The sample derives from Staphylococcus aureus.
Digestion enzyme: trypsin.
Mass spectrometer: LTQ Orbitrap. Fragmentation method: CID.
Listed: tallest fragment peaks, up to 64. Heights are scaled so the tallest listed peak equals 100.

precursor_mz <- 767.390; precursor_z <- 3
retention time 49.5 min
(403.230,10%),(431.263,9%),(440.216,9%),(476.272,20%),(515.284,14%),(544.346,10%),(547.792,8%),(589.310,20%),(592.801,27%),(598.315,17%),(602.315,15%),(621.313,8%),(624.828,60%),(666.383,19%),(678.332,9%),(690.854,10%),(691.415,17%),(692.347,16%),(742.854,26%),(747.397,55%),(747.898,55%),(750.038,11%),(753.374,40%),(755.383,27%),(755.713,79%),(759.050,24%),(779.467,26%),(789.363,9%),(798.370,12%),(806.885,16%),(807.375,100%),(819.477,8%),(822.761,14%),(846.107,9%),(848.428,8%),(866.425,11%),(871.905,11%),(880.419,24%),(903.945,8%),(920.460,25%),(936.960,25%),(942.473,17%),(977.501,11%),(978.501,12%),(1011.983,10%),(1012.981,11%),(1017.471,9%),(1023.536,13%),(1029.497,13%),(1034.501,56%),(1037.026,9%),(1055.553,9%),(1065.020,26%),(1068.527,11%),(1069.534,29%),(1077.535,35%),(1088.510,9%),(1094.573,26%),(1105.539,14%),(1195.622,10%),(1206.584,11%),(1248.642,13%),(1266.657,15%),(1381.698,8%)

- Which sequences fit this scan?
  NPDILLLDEATANLDSESELK
Confidence: 0.98
Competing matches: none found

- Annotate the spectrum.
  b4 440.22
y4 476.27
b6 666.38
y6 692.35
b7 779.47
y7-H2O 789.36
y7 807.38
y8 920.46
y9-NH3 1017.47
b9 1023.54
y9 1034.50
y10-NH3 1088.51
b10 1094.57
y10 1105.54
b11 1195.62
y11 1206.58
b12-H2O 1248.64
b12 1266.66

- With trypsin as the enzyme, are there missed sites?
  Count: 0.

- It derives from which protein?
  ABC transporter ATP-binding protein/permease (LB359_00600, A0AAW4Y3B9), residues 490 to 510 (other genes whose proteins hold it: 9).

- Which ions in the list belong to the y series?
  y4, y6, y7, y8, y9, y10 and y11.